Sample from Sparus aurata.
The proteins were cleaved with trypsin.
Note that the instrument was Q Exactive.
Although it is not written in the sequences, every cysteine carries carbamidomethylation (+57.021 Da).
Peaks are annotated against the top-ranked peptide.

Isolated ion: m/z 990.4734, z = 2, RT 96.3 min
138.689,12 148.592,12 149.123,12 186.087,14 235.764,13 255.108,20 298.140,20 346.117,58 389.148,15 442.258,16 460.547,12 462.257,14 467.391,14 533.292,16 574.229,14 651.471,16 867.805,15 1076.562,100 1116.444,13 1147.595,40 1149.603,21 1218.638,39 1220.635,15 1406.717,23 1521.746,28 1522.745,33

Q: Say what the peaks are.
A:
ion	m/z
y4	462.257
y5	533.292
y10	1076.562
y11	1147.595
y12	1218.638
y14	1406.717
y15	1521.746
b2	186.087
b3	346.117
b5	574.229
internal-APE	298.140
internal-CID	389.148
y15 iso1	1522.745

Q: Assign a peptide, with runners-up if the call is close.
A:
- ANCIDSTAAPEAVFASEVK, probability 99%

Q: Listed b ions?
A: b2, b3 and b5.